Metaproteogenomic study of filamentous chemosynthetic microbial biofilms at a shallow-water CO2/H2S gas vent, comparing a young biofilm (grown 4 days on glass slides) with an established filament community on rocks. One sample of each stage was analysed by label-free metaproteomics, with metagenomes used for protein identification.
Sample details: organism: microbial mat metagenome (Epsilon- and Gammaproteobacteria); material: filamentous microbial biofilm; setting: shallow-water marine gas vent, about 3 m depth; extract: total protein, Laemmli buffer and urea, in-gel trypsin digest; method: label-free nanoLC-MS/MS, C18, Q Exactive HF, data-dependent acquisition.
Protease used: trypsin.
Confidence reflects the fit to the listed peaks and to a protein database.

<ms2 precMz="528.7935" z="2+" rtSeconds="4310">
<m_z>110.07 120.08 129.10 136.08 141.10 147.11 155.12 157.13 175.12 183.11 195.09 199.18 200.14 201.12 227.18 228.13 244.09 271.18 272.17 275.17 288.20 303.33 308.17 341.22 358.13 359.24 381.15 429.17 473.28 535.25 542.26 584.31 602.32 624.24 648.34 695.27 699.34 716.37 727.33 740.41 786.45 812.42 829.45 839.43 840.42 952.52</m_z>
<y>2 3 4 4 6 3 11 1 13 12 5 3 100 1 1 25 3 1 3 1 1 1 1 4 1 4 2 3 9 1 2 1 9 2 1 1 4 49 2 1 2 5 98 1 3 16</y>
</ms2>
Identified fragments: 175.12 is y1, 199.18 is internal-IL-CO, 200.14 is a2, 227.18 is internal-IL, 228.13 is b2, 244.09 is internal-NE, 271.18 is y2-NH3, 288.20 is y2, 341.22 is b3, 358.13 is internal-NEN, 359.24 is y3, 429.17 is internal-NENA, 473.28 is y4, 602.32 is y5, 699.34 is y6-NH3, 716.37 is y6, 812.42 is y7-NH3, 829.45 is y7
Putative peptide: NILNENAIR
Match confidence: almost certain, 99%
Chemical formula: C44H77N15O15
Theoretical neutral mass: 1055.5724 Da
Mass error: +0.1 ppm
Explained intensity: 78%
Order taken from the database: N1-I2